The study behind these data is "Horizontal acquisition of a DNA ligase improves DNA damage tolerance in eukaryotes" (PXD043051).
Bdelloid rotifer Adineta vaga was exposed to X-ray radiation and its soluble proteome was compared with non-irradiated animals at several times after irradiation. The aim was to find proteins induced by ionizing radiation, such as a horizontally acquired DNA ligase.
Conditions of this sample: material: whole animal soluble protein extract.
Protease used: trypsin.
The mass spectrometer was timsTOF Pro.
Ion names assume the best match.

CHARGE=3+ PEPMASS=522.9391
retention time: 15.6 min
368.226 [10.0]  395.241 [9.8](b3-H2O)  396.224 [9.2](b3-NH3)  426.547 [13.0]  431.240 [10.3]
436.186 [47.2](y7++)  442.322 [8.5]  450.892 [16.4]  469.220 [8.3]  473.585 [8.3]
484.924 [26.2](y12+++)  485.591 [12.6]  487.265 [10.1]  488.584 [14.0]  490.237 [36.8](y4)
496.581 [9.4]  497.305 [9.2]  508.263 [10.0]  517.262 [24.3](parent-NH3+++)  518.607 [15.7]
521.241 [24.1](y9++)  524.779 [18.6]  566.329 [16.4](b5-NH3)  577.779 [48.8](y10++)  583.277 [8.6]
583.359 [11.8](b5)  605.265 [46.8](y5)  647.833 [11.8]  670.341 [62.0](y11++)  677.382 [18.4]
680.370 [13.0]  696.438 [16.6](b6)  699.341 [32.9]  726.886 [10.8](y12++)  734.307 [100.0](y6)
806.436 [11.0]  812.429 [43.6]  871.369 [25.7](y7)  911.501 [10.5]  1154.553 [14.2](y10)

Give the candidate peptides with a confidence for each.
NLK[Carbamidomethyl]LGIHEDSNNR (0.90)